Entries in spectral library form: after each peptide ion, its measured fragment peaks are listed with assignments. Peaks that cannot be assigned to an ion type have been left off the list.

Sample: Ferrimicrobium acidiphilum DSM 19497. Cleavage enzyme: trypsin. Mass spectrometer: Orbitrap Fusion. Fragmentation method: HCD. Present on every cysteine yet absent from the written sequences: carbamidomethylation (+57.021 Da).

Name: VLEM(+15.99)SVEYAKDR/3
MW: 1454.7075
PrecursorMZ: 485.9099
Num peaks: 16
136.08 10 imm Y
185.16 85 a2
213.16 34 b2
277.09 14 internal EM(+15.99)
452.89 14 y11^3
484.24 27 y8^2
489.28 21 y4
557.76 65 y9^2
590.29 40 y10-64^2
613.28 63 y10-18^2
622.29 100 y10^2
646.83 28 y11-64^2
652.35 25 y5
678.83 51 y11^2
781.39 52 y6
967.48 42 y8
Match confidence: very high